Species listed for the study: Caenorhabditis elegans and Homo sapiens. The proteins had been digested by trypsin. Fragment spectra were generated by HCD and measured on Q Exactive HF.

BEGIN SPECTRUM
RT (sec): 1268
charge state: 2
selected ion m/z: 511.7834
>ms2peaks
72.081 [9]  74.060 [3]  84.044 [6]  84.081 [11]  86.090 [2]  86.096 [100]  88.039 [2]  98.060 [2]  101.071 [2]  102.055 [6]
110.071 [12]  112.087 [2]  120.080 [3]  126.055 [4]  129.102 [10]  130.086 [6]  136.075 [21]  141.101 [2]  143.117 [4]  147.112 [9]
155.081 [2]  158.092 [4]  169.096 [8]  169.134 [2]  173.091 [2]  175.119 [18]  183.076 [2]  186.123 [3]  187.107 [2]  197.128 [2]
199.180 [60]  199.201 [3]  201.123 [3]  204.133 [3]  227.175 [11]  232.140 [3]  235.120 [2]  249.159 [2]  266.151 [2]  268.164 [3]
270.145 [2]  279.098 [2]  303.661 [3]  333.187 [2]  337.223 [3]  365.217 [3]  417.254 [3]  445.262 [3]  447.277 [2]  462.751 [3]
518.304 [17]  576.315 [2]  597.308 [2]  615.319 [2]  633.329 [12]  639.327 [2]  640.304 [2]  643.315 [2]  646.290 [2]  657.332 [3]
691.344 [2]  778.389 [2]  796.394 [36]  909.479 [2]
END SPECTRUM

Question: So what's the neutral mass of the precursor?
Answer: A neutral mass of 1021.552 Da follows from (m/z − 1.00728) × 2.

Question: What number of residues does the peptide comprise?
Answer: 8 residues long.

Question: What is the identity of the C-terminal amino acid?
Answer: Arginine (R).

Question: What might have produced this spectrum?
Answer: LIYDTK(cam)GR [probable, 90%]

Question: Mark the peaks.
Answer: 74.060 [immonium T]; 86.096 [immonium L/I]; 88.039 [immonium D]; 112.087 [immonium R-NH3]; 136.075 [immonium Y]; 158.092 [y1-NH3]; 175.119 [y1]; 199.180 [a2]; 227.175 [b2]; 232.140 [y2]; 279.098 [int. YD]; 417.254 [y3]; 518.304 [y4]; 615.319 [y5-H2O]; 633.329 [y5]; 778.389 [y6-H2O]; 796.394 [y6]; 909.479 [y7]

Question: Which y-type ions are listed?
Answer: y1, y2, y3, y4, y5, y6 and y7.

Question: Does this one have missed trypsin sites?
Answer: Count: 0.

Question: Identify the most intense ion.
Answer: Peak m/z 86.096 -> immonium L/I: the immonium ion of leucine or isoleucine.